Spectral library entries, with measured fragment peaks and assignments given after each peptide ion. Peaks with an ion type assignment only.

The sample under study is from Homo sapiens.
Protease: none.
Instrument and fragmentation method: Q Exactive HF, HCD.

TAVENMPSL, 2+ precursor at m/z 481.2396
70.07/68.8 (immonium P)
72.08/52.8 (immonium V)
74.06/8.9 (a1)
84.05/5.4 (immonium E-18)
86.10/100.0 (immonium L/I)
87.06/2.4 (immonium N)
102.06/5.8 (immonium E)
104.05/13.9 (immonium M)
132.10/44.8 (y1)
143.12/14.1 (internal-AV-28)
145.10/33.4 (a2)
157.10/8.0 (internal-PS-28)
167.08/3.1 (internal-PS-18)
171.11/11.1 (internal-AV)
173.09/34.3 (b2)
185.09/19.5 (internal-PS)
201.12/9.1 (y2-18)
211.11/1.5 (internal-VE-18)
218.10/1.5 (internal-NM-28)
219.13/21.8 (y2)
226.08/2.0 (internal-EN-18)
229.12/7.2 (internal-VE)
244.09/6.2 (internal-EN)
246.09/3.7 (internal-NM)
254.15/1.6 (b3-18)
272.16/6.8 (b3)
298.18/11.4 (y3-18)
316.13/1.6 (internal-MPS)
316.19/38.1 (y3)
343.16/13.8 (internal-VEN)
375.13/2.9 (internal-ENM)
383.20/1.5 (b4-18)
401.20/2.4 (b4)
447.23/2.7 (y4)
474.20/2.5 (internal-VENM)
497.24/2.8 (b5-18)
498.22/2.7 (b5-17)
515.25/6.9 (b5)
628.28/2.2 (b6-18)
629.26/3.3 (b6-17)
646.29/7.1 (b6)
Estimated confidence: 0.99

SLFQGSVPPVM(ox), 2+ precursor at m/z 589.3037
84.05/7.8 (immonium Q-17)
86.10/50.8 (immonium L/I)
101.07/7.4 (immonium Q)
102.06/5.6 (y1-64)
120.08/41.1 (immonium F)
166.05/70.3 (y1)
169.13/5.8 (internal-VP-28)
173.13/20.0 (a2)
183.11/2.1 (b2-18)
186.09/3.6 (internal-QG)
187.11/3.5 (internal-SV)
195.11/5.0 (internal-PP)
197.13/8.2 (internal-VP)
201.12/21.8 (b2)
261.16/2.3 (internal-LF)
265.12/6.8 (y2)
276.14/17.5 (internal-FQ)
294.18/13.6 (internal-VPP)
298.18/4.6 (y3-64)
330.18/1.9 (b3-18)
333.16/3.2 (internal-FQG)
344.17/2.6 (y3-18)
348.19/4.4 (b3)
362.17/12.5 (y3)
395.23/32.8 (y4-64)
420.19/2.8 (internal-FQGS)
441.22/6.2 (y4-18)
459.23/100.0 (y4)
476.25/1.9 (b4)
515.26/2.2 (b5-18)
602.29/4.1 (b6-18)
701.36/5.1 (b7-18)
719.38/2.9 (b7)
Estimated confidence: 0.99

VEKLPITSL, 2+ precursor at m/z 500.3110
70.07/30.3 (immonium P)
72.08/50.3 (immonium V)
74.06/32.7 (immonium T)
84.05/5.9 (immonium E-18)
84.08/12.3 (immonium K-17)
86.10/100.0 (immonium L/I)
102.06/6.7 (immonium E)
132.10/51.6 (y1)
161.09/7.9 (internal-TS-28)
171.08/4.9 (internal-TS-18)
183.15/6.8 (internal-LP-28)
187.14/4.3 (internal-IT-28)
189.09/19.0 (internal-TS)
197.13/2.6 (internal-IT-18)
201.12/23.3 (a2)
211.14/5.9 (internal-LP)
215.14/5.6 (internal-IT)
219.13/32.5 (y2)
229.12/10.4 (b2)
240.14/3.3 (internal-EK-18)
258.15/3.9 (internal-EK)
294.18/3.6 (internal-PIT-18)
302.17/2.1 (y3-18)
312.19/6.2 (internal-PIT)
320.18/5.8 (y3)
357.22/2.7 (b3)
399.22/3.9 (internal-PITS)
452.29/3.6 (b4-18)
470.30/10.0 (b4)
512.31/2.2 (y5-18)
530.32/8.4 (y5)
567.35/2.5 (b5)
771.50/5.0 (y7)
900.55/2.3 (y8)
Estimated confidence: 0.99

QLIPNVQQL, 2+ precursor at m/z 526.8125
84.05/27.8 (immonium Q-17)
86.10/100.0 (immonium L/I)
87.06/4.5 (immonium N)
101.07/46.7 (a1)
132.10/33.7 (y1)
183.15/3.5 (internal-IP-28)
184.11/4.4 (internal-PN-28)
211.14/7.7 (internal-IP)
212.10/38.1 (internal-PN)
214.12/2.0 (internal-NV)
214.16/16.2 (a2)
224.14/9.9 (b2-18)
225.12/7.0 (b2-17)
228.14/7.8 (internal-VQ)
242.15/68.1 (b2)
243.13/38.3 (y2-17)
257.13/8.0 (internal-QQ)
260.16/15.3 (y2)
311.17/26.5 (internal-PNV)
324.23/2.3 (internal-LIP)
325.19/5.1 (internal-IPN)
327.24/2.4 (a3)
337.22/11.2 (b3-18)
338.21/4.7 (b3-17)
342.18/2.0 (internal-NVQ)
355.24/31.4 (b3)
370.21/8.6 (y3-18)
371.19/5.2 (y3-17)
388.22/2.0 (y3)
439.23/22.3 (internal-PNVQ)
452.29/2.3 (b4)
548.32/9.6 (b5-18)
566.33/20.3 (b5)
567.29/7.6 (internal-PNVQQ)
647.39/5.0 (b6-18)
648.37/5.5 (b6-17)
665.40/4.7 (b6)
681.36/3.3 (y6-17)
698.39/4.5 (y6)
775.45/2.6 (b7-18)
Estimated confidence: 0.99

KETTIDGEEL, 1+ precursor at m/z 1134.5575
84.08/52.6 (immonium K-17)
86.10/10.4 (immonium L/I)
101.11/4.2 (a1)
185.09/3.7 (internal-TT-18)
187.07/3.9 (internal-GE)
187.14/2.7 (internal-TI-28)
203.10/6.6 (internal-TT)
215.14/3.4 (internal-TI)
230.15/4.5 (a2)
231.10/2.7 (internal-ET)
243.13/4.3 (y2-18)
258.15/19.7 (b2)
261.15/3.4 (y2)
298.18/9.5 (internal-TTI-18)
302.10/9.4 (internal-DGE)
314.14/9.9 (internal-ETT-18)
316.11/3.6 (internal-GEE)
316.19/3.1 (internal-TTI)
330.17/6.2 (internal-TID)
332.15/6.3 (internal-ETT)
359.19/17.4 (b3)
387.19/5.1 (internal-TIDG)
415.19/5.1 (internal-IDGE)
431.14/13.3 (internal-DGEE)
431.21/8.2 (internal-TTID)
445.23/3.8 (internal-ETTI)
460.24/16.1 (b4)
544.23/7.6 (y5-18)
545.33/27.1 (a5)
555.32/32.3 (b5-18)
562.24/4.8 (y5)
573.33/49.4 (b5)
660.36/4.1 (a6)
670.34/16.2 (b6-18)
671.33/5.2 (b6-17)
675.32/5.9 (y6)
688.35/100.0 (b6)
727.36/4.6 (b7-18)
745.37/8.9 (b7)
776.37/4.7 (y7)
846.42/6.9 (a8)
856.41/10.2 (b8-18)
874.42/41.5 (b8)
877.42/4.2 (y8)
975.47/4.8 (a9)
985.45/10.3 (b9-18)
1003.46/39.0 (b9)
1116.55/22.3 (parent-18)
Estimated confidence: 0.99